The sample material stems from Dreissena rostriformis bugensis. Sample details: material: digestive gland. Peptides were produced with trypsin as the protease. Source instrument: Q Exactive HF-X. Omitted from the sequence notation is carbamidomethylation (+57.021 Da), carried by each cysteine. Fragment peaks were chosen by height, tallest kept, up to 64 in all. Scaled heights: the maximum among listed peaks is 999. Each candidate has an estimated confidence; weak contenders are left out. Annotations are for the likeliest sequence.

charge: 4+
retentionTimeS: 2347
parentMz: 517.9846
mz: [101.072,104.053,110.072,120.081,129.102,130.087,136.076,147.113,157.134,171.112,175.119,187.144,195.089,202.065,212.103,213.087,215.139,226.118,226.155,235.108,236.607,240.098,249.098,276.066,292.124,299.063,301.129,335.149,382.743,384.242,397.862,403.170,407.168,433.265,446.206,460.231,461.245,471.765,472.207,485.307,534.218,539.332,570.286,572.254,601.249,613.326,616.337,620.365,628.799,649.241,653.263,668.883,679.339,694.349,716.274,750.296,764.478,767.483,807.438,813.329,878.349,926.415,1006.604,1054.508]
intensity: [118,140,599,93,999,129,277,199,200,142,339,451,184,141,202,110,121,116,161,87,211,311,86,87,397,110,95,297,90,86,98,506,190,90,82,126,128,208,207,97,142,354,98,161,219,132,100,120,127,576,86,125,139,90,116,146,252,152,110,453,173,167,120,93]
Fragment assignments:
- y1, 175.119
- y2, 335.149
- y3, 472.207
- y3++, 236.607
- y4, 601.249
- y4++, 301.129
- y5, 716.274
- y6, 813.329
- y6++, 407.168
- y7, 926.415
- y8, 1054.508
- y9+++, 397.862
- b4, 534.218
- b5, 649.241
- b6, 750.296
- b8, 878.349
- b10++, 572.254
- b11++, 628.799
- y4-H2O++, 292.124
- int(GH), 195.089
- int(PD), 213.087
- imm. M, 104.053
- imm. H, 110.072
Best match: RMDMDTAGHKLPDEHCR
Chance of being right: 99%
Mods: only the fixed ones
Molecular formula: C82H133N29O28S3
Theoretical neutral mass: 2067.9037 Da
Precursor mass error: +2.7 ppm
Explained intensity: 42%
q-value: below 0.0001
Precursor neutral mass: 2067.909 Da